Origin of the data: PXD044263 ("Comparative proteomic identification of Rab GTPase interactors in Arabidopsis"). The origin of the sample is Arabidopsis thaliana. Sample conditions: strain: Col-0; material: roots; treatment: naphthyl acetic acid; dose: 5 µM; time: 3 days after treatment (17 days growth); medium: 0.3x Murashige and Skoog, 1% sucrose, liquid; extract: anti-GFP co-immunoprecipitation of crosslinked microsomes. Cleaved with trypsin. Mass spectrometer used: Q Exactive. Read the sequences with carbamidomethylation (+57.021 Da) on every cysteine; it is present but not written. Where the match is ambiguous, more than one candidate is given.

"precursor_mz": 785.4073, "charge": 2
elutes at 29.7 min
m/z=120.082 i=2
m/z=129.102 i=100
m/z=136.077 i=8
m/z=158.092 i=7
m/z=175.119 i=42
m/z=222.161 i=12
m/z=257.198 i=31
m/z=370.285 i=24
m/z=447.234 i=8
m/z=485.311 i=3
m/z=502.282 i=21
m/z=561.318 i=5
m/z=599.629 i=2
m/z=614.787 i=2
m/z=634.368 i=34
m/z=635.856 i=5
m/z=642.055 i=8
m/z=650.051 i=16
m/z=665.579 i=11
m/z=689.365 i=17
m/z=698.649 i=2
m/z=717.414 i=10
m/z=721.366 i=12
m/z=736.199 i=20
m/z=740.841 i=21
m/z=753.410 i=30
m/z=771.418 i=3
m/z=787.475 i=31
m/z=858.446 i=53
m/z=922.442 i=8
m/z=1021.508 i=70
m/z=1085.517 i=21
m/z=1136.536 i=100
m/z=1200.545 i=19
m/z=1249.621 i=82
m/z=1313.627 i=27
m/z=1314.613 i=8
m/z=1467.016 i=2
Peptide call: KKIDYSM(ox)QLNASR
Confidence: near certain, 99%
Modified residues: oxidation on M7; Molecular formula: C66H112N20O22S; Theoretical neutral mass: 1568.7981 Da; Mass error: +1.3 ppm; Share of listed intensity explained: 64%; Observed mass: 1568.800 Da; Order not fixed by the main ion series: S6-L9, N10-S12
Marked peaks:
m/z=120.082 i=2 id=?
m/z=129.102 i=100 id=?
m/z=136.077 i=8 id=imm(Y)
m/z=158.092 i=7 id=y1-17
m/z=175.119 i=42 id=y1
m/z=222.161 i=12 id=?
m/z=257.198 i=31 id=b2
m/z=370.285 i=24 id=b3
m/z=447.234 i=8 id=y4
m/z=485.311 i=3 id=b4
m/z=502.282 i=21 id=?
m/z=561.318 i=5 id=?
m/z=599.629 i=2 id=?
m/z=614.787 i=2 id=?
m/z=634.368 i=34 id=?
m/z=635.856 i=5 id=?
m/z=642.055 i=8 id=?
m/z=650.051 i=16 id=?
m/z=665.579 i=11 id=?
m/z=689.365 i=17 id=y12-64^2+
m/z=698.649 i=2 id=?
m/z=717.414 i=10 id=?
m/z=721.366 i=12 id=y12^2+
m/z=736.199 i=20 id=?
m/z=740.841 i=21 id=?
m/z=753.410 i=30 id=p-64^2+
m/z=771.418 i=3 id=y7-64
m/z=787.475 i=31 id=?
m/z=858.446 i=53 id=y8-64
m/z=922.442 i=8 id=y8
m/z=1021.508 i=70 id=y9-64
m/z=1085.517 i=21 id=y9
m/z=1136.536 i=100 id=y10-64
m/z=1200.545 i=19 id=y10
m/z=1249.621 i=82 id=y11-64
m/z=1313.627 i=27 id=y11
m/z=1314.613 i=8 id=?
m/z=1467.016 i=2 id=?